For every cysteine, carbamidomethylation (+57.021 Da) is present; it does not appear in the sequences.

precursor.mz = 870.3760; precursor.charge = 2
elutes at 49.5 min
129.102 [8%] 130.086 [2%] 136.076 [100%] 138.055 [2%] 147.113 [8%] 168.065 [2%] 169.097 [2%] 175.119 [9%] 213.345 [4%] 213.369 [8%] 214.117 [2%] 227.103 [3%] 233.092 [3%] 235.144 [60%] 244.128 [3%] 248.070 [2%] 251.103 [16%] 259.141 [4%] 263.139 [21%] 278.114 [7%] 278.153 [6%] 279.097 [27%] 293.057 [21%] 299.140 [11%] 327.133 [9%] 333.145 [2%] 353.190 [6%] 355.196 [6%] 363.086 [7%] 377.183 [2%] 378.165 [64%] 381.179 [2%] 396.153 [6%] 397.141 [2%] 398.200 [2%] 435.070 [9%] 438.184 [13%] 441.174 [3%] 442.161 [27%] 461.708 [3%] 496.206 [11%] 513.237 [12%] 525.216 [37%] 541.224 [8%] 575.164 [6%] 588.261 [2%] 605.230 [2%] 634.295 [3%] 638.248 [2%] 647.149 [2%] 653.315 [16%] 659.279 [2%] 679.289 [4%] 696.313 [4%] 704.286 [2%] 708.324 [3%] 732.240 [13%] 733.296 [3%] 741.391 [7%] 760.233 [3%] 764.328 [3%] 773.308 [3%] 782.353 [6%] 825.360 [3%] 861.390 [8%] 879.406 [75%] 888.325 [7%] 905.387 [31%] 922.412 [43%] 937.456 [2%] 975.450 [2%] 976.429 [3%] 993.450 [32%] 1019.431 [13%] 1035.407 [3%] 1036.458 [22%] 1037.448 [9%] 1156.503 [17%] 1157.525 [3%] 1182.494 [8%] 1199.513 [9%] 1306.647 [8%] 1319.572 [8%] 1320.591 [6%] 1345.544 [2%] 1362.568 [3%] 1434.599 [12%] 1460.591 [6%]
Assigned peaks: 136.076 is imm Y, 378.165 is b3+, 235.144 is a2+, 922.412 is y7+, 525.216 is y4+, 905.387 is y7-NH3+, 279.097 is internal YD, 442.161 is internal YDY, 1036.458 is y8+, 263.139 is b2+, 251.103 is internal YD-CO, 1019.431 is y8-NH3+, 438.184 is y3+, 513.237 is a4+, 299.140 is internal YY-CO, 1199.513 is y9+, 327.133 is internal YY, 129.102 is y1-H2O+, 541.224 is b4+, 1182.494 is y9-NH3+, 147.113 is y1+, 278.114 is internal YN, 1460.591 is y11-NH3+, 278.153 is y2+, 696.313 is y5+, 679.289 is y5-NH3+, 259.141 is internal K[+43.0058]S, 1362.568 is y10+, 441.174 is internal YYN, 227.103 is internal PE, 825.360 is y6+, 461.708 is y7++, 1345.544 is y10-NH3+, 704.286 is b5+, 248.070 is internal SC, 398.200 is internal PEK[+43.0058], 130.086 is y1-NH3+
Peptide matches:
- VYDYYNPEK[+43.0058]SCMK: strong
Elemental formula: C76H110N18O25S2 | Calculated monoisotopic mass: 1738.7331 Da | Mass error: +2.5 ppm | Matched intensity: 61% | Bond coverage: 11 of 12 | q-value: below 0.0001 | Stretches of unproven order: V1-Y2

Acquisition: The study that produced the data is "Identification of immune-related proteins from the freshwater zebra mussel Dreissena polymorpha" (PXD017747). This sample is of Dreissena polymorpha origin. Enzyme used for proteolysis: trypsin. Analysis was carried out on Q Exactive HF.